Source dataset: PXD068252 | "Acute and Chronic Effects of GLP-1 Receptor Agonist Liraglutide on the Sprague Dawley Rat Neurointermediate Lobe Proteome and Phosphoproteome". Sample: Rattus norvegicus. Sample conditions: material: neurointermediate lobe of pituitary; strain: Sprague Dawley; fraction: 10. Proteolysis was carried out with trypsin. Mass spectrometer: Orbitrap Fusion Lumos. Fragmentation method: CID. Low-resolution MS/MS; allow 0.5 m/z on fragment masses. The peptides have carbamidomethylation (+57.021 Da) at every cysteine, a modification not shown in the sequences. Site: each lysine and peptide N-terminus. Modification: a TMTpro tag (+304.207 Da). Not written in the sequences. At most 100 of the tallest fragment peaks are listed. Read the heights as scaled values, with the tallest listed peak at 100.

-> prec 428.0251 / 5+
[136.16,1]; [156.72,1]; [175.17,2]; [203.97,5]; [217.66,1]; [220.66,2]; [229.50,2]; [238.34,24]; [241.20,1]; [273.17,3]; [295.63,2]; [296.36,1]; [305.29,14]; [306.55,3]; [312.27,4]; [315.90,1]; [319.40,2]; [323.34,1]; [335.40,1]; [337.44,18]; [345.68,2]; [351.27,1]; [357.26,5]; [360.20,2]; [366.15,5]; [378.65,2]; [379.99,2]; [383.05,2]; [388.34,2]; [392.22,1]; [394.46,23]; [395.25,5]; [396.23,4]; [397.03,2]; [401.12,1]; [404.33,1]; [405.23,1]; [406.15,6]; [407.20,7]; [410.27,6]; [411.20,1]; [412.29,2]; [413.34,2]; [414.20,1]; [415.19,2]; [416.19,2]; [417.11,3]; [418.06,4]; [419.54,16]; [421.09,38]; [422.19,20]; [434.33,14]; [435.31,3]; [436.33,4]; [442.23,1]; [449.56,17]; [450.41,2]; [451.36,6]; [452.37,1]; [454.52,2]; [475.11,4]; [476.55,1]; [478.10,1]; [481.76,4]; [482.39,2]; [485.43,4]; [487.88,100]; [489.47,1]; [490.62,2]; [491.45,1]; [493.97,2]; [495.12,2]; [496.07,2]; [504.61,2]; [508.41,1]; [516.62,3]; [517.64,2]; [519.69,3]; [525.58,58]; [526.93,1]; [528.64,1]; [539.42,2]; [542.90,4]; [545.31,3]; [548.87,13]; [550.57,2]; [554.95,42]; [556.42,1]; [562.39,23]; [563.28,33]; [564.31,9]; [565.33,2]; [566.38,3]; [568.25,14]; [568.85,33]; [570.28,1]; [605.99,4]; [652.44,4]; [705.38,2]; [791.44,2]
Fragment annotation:
y9(3+): 487.88
y10(3+): 525.58
b9(3+): 554.95
b2: 563.28
y3(2+): 238.34
y11-18(3+): 562.39
y8(3+): 449.56
b1: 434.33
y11(3+): 568.25
b2 isotope: 564.31
y2: 312.27
y3: 475.11
b2-18: 545.31
b1 isotope: 435.31
b4: 791.44
y1: 175.17
y5: 705.38
Assignment: EEIDAHKDDYHR
Confidence: 0.98
Next best: none
Modified residues: only the fixed ones
Formula: C80[13C]14H144N22[15N]4O30
Calculated monoisotopic mass: 2135.0893 Da
Precursor mass error: -0.1 ppm
Intensity explained: 50%
Cleavages seen: 8 of 11
Neutral mass: 2135.089 Da
Order not shown by the fragments: A5-K7